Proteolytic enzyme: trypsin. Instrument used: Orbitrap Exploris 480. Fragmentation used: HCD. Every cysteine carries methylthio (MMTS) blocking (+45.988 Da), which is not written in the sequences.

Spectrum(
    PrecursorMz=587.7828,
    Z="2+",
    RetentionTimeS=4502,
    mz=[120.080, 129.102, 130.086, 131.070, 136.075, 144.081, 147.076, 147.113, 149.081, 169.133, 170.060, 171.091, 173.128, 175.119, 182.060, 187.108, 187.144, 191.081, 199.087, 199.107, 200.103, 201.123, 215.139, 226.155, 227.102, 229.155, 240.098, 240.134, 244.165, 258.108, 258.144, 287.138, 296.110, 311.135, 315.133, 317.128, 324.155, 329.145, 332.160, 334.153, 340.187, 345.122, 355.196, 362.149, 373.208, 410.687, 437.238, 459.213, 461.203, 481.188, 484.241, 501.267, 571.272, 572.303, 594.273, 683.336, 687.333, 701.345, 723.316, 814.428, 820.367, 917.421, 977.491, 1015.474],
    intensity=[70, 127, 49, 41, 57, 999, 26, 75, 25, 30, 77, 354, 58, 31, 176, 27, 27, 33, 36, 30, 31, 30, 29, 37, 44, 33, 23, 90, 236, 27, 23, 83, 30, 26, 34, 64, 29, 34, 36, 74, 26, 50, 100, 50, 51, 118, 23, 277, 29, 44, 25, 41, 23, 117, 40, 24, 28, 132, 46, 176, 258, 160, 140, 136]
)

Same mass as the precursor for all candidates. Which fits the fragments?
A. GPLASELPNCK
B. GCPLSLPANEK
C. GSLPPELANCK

Best fit: C
Match counts for b and y ions: 2 for A, 1 for B and 11 for C.

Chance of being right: 99%
Annotation: {"459.21": "y8²⁺", "820.37": "y7", "917.42": "y8", "129.10": "y1-H2O", "410.69": "y7²⁺", "355.20": "b4", "240.13": "b3-H2O", "147.11": "y1", "130.09": "y1-NH3", "723.32": "y6", "481.19": "y4", "594.27": "y5", "296.11": "y2", "324.16": "int(PPE)", "340.19": "int(PEL)", "437.24": "int(LPPE)", "258.14": "b3"}